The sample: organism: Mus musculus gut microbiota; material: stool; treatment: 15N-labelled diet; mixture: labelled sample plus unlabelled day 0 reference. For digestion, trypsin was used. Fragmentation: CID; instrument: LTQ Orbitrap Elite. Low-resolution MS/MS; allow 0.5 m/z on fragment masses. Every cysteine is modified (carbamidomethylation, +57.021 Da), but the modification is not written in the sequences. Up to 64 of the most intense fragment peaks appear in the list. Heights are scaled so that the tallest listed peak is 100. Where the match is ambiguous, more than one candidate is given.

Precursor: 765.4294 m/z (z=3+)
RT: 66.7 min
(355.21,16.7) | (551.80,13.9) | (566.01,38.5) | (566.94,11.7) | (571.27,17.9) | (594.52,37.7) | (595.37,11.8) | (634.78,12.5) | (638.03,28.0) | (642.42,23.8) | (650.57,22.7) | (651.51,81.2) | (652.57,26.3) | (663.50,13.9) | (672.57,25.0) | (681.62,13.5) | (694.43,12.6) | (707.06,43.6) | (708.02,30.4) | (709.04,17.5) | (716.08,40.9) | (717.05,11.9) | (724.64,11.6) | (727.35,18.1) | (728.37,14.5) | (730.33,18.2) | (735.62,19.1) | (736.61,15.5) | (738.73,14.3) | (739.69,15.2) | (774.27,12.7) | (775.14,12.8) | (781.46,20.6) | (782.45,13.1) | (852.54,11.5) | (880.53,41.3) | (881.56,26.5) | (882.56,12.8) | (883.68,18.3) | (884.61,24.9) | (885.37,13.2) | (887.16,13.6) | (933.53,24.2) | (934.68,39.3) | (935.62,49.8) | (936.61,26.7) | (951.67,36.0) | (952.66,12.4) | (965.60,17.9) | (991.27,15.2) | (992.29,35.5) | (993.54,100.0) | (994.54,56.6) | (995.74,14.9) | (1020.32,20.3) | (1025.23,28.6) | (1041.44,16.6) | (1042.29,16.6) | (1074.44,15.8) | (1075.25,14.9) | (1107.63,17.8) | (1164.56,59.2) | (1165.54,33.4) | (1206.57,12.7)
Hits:
1) RLPGFPIVLHGSSSVPQEFVK (high)
Modifications: none
Elemental formula: C107H168N28O28
Calculated monoisotopic mass: 2293.2583 Da
Precursor error: +3.5 ppm
Explained intensity: 51%
Bond coverage: 11 of 20
Neutral mass: 2293.266 Da
Interpreted peaks: 933.53 (y8+), 1107.63 (y10+), 1164.56 (y11+), 651.51 (y12++), 571.27 (b5+), 781.46 (b7+), 880.53 (b8+), 993.54 (b9+), 566.01 (b10++), 594.52 (b11++), 638.03 (b12++), 681.62 (b13++), 887.16 (b17++), 951.67 (b18++), 1025.23 (b19++), 730.33 (y6-NH3+), 672.57 (b13-H2O++), 716.08 (b14-H2O++), 852.54 (a8+), 965.60 (a9+), 782.45 (b7+ isotope), 881.56 (b8+ isotope), 994.54 (b9+ isotope), 1165.54 (y11+ isotope)